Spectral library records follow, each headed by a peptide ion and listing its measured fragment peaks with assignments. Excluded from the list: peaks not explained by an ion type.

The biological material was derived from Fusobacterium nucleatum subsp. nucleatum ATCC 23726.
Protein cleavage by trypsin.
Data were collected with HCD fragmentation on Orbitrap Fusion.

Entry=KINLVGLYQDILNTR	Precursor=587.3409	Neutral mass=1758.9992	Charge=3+
picco 175.119: 21 = y1
picco 228.135: 16 = internal-IN
picco 259.140: 9 = y2-17
picco 292.130: 13 = internal-YQ
picco 327.203: 10 = internal-NLV
picco 373.184: 14 = y3-17
picco 390.210: 40 = y3
picco 407.157: 11 = internal-YQD
picco 421.231: 11 = y7-18(2+)
picco 469.314: 14 = b4
picco 503.295: 93 = y4
picco 568.383: 11 = b5
picco 616.379: 71 = y5
picco 625.405: 28 = b6
picco 710.494: 18 = a7
picco 731.406: 100 = y6
picco 738.489: 56 = b7
picco 842.439: 34 = y7-17
picco 859.465: 43 = y7
picco 901.552: 11 = b8
picco 1022.529: 10 = y8
picco 1144.638: 11 = b10
Confidence: high, 99%

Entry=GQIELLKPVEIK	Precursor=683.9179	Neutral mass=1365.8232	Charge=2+
picco 129.103: 55 = y1-18
picco 130.087: 30 = y1-17
picco 147.113: 38 = y1
picco 169.061: 29 = b2-17
picco 186.088: 100 = b2
picco 260.198: 25 = y2
picco 299.172: 23 = b3
picco 326.172: 32 = internal-PVE
picco 356.219: 16 = internal-IEL
picco 567.352: 17 = y5-18
picco 585.362: 76 = y5
picco 713.457: 25 = y6
picco 826.541: 16 = y7
picco 939.626: 16 = y8
picco 1068.667: 15 = y9
Confidence: high, 99%